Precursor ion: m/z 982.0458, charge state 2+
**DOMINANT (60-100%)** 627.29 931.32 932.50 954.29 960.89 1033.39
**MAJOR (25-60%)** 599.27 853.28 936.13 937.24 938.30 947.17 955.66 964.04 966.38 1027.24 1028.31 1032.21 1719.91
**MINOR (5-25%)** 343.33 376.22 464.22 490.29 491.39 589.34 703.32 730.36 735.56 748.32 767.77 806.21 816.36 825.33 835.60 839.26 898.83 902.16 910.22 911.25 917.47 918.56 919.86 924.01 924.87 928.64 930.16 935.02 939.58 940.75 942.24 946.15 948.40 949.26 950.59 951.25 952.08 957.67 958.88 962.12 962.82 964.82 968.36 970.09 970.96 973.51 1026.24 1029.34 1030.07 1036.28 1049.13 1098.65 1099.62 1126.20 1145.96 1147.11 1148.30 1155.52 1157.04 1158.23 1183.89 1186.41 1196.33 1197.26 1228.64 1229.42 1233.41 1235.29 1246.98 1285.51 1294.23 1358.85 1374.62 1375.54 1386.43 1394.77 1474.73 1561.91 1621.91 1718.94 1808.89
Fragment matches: 376.22: y1, 806.21: y5, 935.02: y6, 1032.21: y7, 1147.11: y8, 1374.62: y11, 490.29: b2, 589.34: b3, 703.32: b5, 816.36: b6, 931.32: b7, 1028.31: b8, 1228.64: b10, 1029.34: b8 iso1
Leading candidate: [TMT6plex]-IFVGGLN[Deamidated]PEATEEK[TMT6plex]
ID confidence: likely
Close rivals: none
Precursor neutral mass: 1962.077 Da

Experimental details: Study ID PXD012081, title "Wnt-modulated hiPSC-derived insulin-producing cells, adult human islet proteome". In terms of species, the sample is from Homo sapiens. Conditions of this sample: run type: fraction series; material: hiPSC-derived pancreatic endocrine cells and adult pancreatic islets (mixed in TMT pool); extract: basic pH reversed-phase peptide fraction. Proteins were subjected to digestion with trypsin. Tandem mass spectra were obtained on Orbitrap Fusion by means of CID fragmentation. The fragment scans are low resolution (about ±0.5 m/z).